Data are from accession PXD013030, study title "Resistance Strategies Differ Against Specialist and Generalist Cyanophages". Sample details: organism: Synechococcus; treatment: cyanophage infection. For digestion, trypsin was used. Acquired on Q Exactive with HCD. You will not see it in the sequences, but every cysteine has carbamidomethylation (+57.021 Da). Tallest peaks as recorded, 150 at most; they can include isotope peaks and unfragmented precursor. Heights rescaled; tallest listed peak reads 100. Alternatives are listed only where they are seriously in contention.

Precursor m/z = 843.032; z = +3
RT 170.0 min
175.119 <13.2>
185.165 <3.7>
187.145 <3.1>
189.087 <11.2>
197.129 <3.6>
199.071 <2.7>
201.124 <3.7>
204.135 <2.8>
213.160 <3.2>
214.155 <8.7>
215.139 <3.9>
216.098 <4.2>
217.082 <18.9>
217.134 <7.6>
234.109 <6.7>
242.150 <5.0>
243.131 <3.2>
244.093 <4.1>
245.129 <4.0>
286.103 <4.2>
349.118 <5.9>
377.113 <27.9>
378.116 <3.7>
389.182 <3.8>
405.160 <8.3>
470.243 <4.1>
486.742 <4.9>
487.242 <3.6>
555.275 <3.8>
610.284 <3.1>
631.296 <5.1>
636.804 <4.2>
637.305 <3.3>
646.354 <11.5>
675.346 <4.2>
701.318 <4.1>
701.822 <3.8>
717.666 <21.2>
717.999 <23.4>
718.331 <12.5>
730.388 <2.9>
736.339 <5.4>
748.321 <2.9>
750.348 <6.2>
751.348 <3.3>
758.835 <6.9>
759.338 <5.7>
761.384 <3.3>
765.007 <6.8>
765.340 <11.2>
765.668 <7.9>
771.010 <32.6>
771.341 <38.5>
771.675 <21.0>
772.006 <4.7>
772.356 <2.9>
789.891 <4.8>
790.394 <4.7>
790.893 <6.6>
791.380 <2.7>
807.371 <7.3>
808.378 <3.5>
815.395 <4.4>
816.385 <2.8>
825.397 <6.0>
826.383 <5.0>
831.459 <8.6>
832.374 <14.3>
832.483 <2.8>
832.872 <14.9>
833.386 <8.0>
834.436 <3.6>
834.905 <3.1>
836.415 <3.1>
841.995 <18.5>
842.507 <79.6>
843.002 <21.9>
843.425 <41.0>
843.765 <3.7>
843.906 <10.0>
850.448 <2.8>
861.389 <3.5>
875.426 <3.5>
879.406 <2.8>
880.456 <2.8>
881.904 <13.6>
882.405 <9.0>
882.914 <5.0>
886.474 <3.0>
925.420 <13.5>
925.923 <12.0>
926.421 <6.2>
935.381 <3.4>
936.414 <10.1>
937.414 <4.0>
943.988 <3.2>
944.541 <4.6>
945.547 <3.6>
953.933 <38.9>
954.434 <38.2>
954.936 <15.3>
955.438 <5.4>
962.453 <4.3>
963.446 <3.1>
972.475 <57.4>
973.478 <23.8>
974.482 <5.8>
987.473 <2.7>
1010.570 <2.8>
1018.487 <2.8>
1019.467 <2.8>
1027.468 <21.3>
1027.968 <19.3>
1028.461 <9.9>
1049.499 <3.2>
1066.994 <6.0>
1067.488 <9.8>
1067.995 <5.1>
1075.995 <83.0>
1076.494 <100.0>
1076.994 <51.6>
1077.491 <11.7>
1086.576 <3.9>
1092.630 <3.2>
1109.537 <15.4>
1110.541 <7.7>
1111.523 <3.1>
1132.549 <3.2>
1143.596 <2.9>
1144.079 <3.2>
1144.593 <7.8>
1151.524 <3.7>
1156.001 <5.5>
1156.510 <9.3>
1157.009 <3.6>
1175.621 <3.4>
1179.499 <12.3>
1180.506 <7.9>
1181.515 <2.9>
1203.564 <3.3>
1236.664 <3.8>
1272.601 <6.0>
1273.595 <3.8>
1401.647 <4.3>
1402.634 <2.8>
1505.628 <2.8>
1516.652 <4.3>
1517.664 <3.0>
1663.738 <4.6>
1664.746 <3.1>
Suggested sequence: SECPFGSVFDEYHPNDSAALER
Conf.: almost certain
Modified residues: only the fixed ones | Elemental formula: C109H155N29O39S | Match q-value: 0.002 | Measured neutral mass: 2526.074 Da | Order taken from the database: S1-E2, S17-E21
Interpreted peaks: 175.119 (y1), 189.087 (a2), 199.071 (b2-H2O), 217.082 (b2), 217.134 (internal-PF-CO), 245.129 (internal-PF), 349.118 (a3), 377.113 (b3), 378.116 (b3+i), 389.182 (internal-PFGS), 405.160 (internal-CPF), 486.742 (y9(2+)), 487.242 (y9(2+)+i), 555.275 (y10(2+)), 636.804 (y11(2+)), 637.305 (y11(2+)+i), 646.354 (y6), 701.318 (y12(2+)), 701.822 (y12(2+)+i), 717.666 (y19(3+)), 717.999 (y19(3+)+i), 718.331 (y19(3+)+2i), 758.835 (y13(2+)), 759.338 (y13(2+)+i), 761.384 (y7), 771.010 (y20(3+)), 771.341 (y20(3+)+i), 771.675 (y20(3+)+2i), 772.006 (y20(3+)+3i), 832.374 (y14(2+)), 832.872 (y14(2+)+i), 875.426 (y8), 881.904 (y15(2+)), 882.405 (y15(2+)+i), 882.914 (y15(2+)+2i), 925.420 (y16(2+)), 925.923 (y16(2+)+i), 926.421 (y16(2+)+2i), 953.933 (y17(2+)), 954.434 (y17(2+)+i), 954.936 (y17(2+)+2i), 955.438 (y17(2+)+3i), 972.475 (y9), 973.478 (y9+i), 974.482 (y9+2i), 1027.468 (y18(2+)), 1027.968 (y18(2+)+i), 1028.461 (y18(2+)+2i), 1066.994 (y19-H2O(2+)), 1067.488 (y19-NH3(2+)), 1067.995 (y19-NH3(2+)+i), 1075.995 (y19(2+)), 1076.494 (y19(2+)+i), 1076.994 (y19(2+)+2i), 1077.491 (y19(2+)+3i), 1109.537 (y10), 1110.541 (y10+i), 1156.001 (y20(2+)), 1156.510 (y20(2+)+i), 1157.009 (y20(2+)+2i), 1272.601 (y11), 1273.595 (y11+i), 1401.647 (y12), 1663.738 (y14), 1664.746 (y14+i)